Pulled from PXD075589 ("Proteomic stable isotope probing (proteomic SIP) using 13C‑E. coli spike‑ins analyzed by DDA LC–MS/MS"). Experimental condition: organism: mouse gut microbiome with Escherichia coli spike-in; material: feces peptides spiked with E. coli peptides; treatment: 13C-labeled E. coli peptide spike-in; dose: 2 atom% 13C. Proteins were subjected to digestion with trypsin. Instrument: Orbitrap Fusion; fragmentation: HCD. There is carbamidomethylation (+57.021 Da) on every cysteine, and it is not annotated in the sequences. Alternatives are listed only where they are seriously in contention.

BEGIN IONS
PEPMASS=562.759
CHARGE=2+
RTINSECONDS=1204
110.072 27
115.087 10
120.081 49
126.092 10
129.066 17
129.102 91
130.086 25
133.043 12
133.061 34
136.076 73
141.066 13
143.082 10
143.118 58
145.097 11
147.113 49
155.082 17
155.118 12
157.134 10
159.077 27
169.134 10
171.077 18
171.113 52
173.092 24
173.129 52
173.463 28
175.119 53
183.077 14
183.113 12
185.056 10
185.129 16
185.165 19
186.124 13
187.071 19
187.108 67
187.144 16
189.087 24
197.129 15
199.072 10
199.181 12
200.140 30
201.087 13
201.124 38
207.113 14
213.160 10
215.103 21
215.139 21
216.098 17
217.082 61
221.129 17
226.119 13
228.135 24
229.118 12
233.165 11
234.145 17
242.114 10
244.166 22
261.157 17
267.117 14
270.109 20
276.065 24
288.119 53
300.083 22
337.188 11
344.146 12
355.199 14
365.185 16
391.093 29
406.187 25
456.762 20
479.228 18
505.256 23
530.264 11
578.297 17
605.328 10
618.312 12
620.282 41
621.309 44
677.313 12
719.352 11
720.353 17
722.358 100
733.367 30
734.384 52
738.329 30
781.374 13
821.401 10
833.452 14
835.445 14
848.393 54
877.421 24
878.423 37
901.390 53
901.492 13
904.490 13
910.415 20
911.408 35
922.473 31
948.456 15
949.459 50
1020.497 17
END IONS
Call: DVEYIEDNK
Posterior probability: 90%
Monoisotopic mass: 1123.5033 Da
Backbone bonds with an ion: 5 of 8
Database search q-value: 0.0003
Neutral mass: 1123.503 Da
Residues the ladder does not order: D1-V2, I5-D7
Fragment matches: 129.10 is y_1-H2O; 130.09 is y_1-NH3; 136.08 is imm Y; 147.11 is y_1; 187.11 is a_2; 215.10 is b_2; 261.16 is y_2; 344.15 is b_3; 618.31 is y_5; 781.37 is y_6; 910.42 is y_7
Further peaks fit a co-eluting peptide: DCDLDVACR (2+), giving 175.12 is y_1; 276.07 is b_2; 391.09 is b_3; 406.19 is y_3; 505.26 is y_4; 620.28 is y_5; 733.37 is y_6; 848.39 is y_7